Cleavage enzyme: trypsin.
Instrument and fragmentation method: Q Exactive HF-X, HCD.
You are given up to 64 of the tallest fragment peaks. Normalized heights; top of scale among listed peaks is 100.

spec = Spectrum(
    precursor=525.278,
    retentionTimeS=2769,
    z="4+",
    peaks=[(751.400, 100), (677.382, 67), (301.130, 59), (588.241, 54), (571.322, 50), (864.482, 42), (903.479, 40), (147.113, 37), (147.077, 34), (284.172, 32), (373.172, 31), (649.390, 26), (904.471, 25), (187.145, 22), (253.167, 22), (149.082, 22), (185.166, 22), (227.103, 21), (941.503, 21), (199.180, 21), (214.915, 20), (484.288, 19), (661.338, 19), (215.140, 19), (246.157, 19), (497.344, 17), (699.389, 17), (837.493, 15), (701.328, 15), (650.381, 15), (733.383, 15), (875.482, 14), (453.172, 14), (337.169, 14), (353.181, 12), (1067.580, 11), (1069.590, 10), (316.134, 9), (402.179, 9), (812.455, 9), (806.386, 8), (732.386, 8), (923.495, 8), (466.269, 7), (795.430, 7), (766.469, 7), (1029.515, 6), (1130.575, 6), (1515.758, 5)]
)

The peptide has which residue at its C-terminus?
K, lysine.

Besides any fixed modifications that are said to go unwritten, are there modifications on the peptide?
Modifications to report: none.

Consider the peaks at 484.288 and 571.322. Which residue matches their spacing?
The peaks are 87.034 apart, matching serine (S) with residue mass 87.032.

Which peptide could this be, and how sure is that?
{"YHTEGINTLKEQLSSLHK": "99%"}

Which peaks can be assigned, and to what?
147.113 [y1] | 284.172 [y2] | 301.130 [b2] | 402.179 [b3] | 466.269 [y4-H2O] | 484.288 [y4] | 571.322 [y5] | 588.241 [b5] | 699.389 [y12^2] | 701.328 [b6] | 795.430 [y7-NH3] | 812.455 [y7] | 923.495 [y8-H2O] | 941.503 [y8] | 1029.515 [b9] | 1069.590 [y9]

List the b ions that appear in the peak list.
b2, b3, b5, b6 and b9.

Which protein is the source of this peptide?
Uncharacterized protein (PF3D7_0811600, Q8IAV1), residues 753 to 770.

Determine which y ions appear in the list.
y1, y2, y4, y5, y7, y8, y9 and y12.

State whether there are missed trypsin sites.
The enzyme failed to cut after K10, giving a count of 1.